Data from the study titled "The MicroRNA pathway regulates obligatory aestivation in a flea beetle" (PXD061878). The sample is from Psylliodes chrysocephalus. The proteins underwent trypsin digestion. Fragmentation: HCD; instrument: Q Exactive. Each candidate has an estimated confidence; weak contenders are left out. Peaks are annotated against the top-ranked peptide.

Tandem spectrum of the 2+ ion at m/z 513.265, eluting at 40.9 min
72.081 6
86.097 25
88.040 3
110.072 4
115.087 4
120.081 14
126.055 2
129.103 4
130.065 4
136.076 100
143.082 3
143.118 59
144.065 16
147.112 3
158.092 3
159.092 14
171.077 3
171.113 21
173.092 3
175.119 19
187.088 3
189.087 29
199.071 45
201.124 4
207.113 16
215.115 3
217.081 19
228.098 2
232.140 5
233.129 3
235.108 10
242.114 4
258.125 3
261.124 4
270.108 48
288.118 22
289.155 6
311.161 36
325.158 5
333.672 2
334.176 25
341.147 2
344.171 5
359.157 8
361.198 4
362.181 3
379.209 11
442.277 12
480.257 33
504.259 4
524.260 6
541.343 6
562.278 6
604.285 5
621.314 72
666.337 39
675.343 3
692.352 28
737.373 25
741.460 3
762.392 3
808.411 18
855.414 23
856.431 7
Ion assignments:
* 86.097 = imm L/I
* 136.076 = imm Y
* 143.118 = a(2)
* 158.092 = y(1)-NH3
* 159.092 = imm W
* 171.113 = b(2)
* 175.119 = y(1)
* 207.113 = int YA-CO
* 233.129 = int PY-CO
* 235.108 = int YA
* 261.124 = int PY
* 311.161 = y(4)++
* 334.176 = b(3)
* 344.171 = y(2)-NH3
* 361.198 = y(2)
* 504.259 = precursor-H2O++
* 524.260 = y(3)
* 604.285 = y(4)-NH3
* 621.314 = y(4)
* 692.352 = y(5)
* 855.414 = y(6)
Likeliest peptide: GLYAPYWR
Match confidence: very high
PTMs: none
Explained intensity: 52%